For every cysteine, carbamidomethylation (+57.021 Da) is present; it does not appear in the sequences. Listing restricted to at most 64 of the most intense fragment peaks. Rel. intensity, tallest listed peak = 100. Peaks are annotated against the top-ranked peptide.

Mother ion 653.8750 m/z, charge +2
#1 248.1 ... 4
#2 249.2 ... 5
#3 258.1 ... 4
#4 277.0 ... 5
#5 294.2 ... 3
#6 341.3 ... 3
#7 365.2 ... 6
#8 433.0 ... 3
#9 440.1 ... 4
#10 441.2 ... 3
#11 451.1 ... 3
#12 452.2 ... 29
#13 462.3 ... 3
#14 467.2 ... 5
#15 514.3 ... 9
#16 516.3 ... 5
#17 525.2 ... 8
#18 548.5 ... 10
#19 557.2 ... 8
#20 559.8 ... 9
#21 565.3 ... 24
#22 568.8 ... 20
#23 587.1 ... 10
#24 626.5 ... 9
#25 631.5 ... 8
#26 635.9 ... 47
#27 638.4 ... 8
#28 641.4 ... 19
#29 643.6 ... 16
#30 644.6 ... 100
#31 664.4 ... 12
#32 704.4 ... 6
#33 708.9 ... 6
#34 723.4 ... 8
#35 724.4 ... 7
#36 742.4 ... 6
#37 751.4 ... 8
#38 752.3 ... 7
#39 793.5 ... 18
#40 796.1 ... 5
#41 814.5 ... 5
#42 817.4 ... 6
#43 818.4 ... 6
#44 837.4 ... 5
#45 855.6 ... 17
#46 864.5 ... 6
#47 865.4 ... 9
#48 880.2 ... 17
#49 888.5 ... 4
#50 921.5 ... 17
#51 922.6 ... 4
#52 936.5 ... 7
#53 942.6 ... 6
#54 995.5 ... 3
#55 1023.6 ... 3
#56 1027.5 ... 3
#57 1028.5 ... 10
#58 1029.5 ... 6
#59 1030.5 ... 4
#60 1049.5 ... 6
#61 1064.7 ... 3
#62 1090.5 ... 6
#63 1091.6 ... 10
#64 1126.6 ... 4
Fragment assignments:
| m/z | ion |
|---|---|
| 258.1 | b(3) |
| 294.2 | y(2) |
| 365.2 | y(3) |
| 452.2 | y(4) |
| 514.3 | b(5) |
| 559.8 | y(10)-H2O(2+) |
| 565.3 | y(5) |
| 568.8 | y(10)(2+) |
| 644.6 | parent-H2O(2+) |
| 664.4 | y(6) |
| 742.4 | b(7) |
| 793.5 | y(7) |
| 837.4 | b(8)-H2O |
| 855.6 | b(8) |
| 921.5 | y(8) |
| 922.6 | y(8)+i |
| 942.6 | b(9) |
| 995.5 | b(10)-H2O |
| 1049.5 | y(9) |
| 1126.6 | b(11) |
Proposed sequence: GLSQQEVISALR[Label:13C(6)]
Conf.: near certain, 99%
PTMs: a heavy SILAC label on R12 | Theoretical neutral mass: 1305.7348 Da | Mass error: +0.5 ppm | Cleavages seen: 10 of 11 | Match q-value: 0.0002 | Protein: Tyrosine-protein phosphatase non-receptor type 13 (PTPN13, Q12923) | Protein's organism: Homo sapiens | Measured neutral mass: 1305.735 Da | Order not shown by the fragments: G1-L2

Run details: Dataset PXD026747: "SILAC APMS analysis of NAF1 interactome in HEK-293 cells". The material is from Homo sapiens. The sample: strain: Flp-In T-REx 293; material: cells; time: 3 h induction. The protease here was trypsin. The instrument in this experiment was LTQ Orbitrap Elite. Fragment masses are of low resolution, good to about 0.5 m/z.